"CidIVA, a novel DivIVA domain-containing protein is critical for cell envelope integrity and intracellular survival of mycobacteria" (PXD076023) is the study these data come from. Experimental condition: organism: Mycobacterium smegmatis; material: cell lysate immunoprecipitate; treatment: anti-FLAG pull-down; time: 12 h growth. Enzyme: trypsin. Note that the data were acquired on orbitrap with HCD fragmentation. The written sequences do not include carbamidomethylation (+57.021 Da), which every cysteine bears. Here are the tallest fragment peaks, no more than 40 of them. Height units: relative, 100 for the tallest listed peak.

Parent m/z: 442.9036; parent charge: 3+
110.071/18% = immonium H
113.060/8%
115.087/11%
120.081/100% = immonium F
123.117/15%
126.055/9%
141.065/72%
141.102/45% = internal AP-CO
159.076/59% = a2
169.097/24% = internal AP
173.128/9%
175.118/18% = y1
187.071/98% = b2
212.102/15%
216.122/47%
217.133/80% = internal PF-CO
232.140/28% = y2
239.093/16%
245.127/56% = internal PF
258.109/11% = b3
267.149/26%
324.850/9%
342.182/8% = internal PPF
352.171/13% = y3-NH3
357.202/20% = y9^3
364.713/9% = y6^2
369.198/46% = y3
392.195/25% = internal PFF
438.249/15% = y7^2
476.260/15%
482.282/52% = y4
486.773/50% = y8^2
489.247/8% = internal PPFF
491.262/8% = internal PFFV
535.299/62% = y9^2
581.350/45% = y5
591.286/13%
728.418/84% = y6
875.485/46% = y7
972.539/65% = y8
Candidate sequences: {"ADAPPFFVLHGR": "99%"}
Modifications: none; Formula: C63H91N17O15; Theoretical neutral mass: 1325.6881 Da; Error: +0.7 ppm; Bond coverage: 10 of 11; Order not shown by the fragments: A1-D2